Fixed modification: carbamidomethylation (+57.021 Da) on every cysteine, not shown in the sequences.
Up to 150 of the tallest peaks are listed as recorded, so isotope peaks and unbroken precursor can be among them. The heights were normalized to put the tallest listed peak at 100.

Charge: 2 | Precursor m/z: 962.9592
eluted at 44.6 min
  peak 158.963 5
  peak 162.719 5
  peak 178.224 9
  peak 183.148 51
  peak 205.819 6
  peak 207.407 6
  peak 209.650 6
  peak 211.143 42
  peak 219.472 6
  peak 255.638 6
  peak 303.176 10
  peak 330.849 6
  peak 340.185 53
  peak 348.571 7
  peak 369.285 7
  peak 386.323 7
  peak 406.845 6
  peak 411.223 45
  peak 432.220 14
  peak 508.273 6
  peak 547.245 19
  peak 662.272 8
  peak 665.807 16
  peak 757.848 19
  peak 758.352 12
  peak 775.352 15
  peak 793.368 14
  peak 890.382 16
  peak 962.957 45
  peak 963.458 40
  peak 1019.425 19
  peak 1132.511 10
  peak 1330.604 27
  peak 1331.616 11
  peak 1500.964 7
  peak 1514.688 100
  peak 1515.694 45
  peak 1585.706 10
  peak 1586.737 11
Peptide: PLEAPSPTLEDLDDEQR
Match confidence: almost certain
Mods: none; Chemical formula: C81H129N21O33; Precursor mass error: -1.2 ppm; Intensity explained: 85%; Bonds covered: 13 of 16; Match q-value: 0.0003
Labelled peaks:
- a2, 183.15
- b2, 211.14
- y2, 303.18
- b3, 340.19
- b4, 411.22
- y3, 432.22
- b5, 508.27
- y4, 547.25
- y5, 662.27
- y11 2+, 665.81
- y13 2+, 757.85
- y13 2+ 13C, 758.35
- y6, 775.35
- y14 2+, 793.37
- y7, 890.38
- p 2+, 962.96
- p 2+ 13C, 963.46
- y8, 1019.43
- y9, 1132.51
- y11, 1330.60
- y11 13C, 1331.62
- y13, 1514.69
- y13 13C, 1515.69

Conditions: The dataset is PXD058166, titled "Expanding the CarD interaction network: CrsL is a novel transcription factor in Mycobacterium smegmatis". The sample comes from Mycolicibacterium smegmatis. Experimental condition: material: cells; genotype: ApeB-FLAG; treatment: anhydrotetracycline induction; dose: 10 ng/mL anhydrotetracycline; time: exponential phase (6 h); medium: Middlebrook 7H9 with 0.2% glycerol and 0.05% Tween 80; extract: anti-FLAG immunoprecipitation eluate. Proteins were proteolysed with trypsin. Spectra were recorded on Orbitrap Fusion Lumos using HCD fragmentation.